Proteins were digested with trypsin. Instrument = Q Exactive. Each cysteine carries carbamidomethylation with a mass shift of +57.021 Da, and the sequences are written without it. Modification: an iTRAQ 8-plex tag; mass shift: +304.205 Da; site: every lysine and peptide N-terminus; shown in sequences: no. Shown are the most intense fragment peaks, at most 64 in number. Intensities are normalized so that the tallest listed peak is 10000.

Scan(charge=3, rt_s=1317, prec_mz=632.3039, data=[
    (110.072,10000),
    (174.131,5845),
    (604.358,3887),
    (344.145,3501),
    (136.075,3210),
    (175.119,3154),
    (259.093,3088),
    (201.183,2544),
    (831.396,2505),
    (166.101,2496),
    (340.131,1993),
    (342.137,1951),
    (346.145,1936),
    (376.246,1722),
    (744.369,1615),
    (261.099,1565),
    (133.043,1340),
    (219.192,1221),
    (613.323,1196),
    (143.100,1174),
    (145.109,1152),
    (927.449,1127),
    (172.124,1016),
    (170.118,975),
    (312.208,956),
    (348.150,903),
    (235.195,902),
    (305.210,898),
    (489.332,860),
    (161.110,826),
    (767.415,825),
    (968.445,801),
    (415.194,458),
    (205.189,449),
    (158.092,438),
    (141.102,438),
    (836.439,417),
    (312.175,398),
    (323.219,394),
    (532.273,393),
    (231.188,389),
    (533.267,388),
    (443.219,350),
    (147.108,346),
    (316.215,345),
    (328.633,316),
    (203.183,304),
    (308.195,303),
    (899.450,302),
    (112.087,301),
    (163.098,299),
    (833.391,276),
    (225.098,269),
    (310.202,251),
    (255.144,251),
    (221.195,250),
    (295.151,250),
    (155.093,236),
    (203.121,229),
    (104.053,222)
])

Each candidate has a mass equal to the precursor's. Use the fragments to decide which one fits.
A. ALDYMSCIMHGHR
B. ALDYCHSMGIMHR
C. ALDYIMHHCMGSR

ALDYCHSMGIMHR, option B. b and y ions with a match: 6 for A, 12 for B and 5 for C.

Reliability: almost certain
Annotated peaks:
104.053 M immonium
110.072 H immonium
112.087 R-NH3 immonium
133.043 C(cam) immonium
136.075 Y immonium
158.092 y1-NH3
175.119 y1
225.098 HS internal
295.151 y2-NH3
305.210 intact tag
312.175 y2
376.246 b1
443.219 y3
489.332 b2
604.358 b3
613.323 y5
744.369 y6
767.415 b4
831.396 y7
899.450 a5
927.449 b5
968.445 y8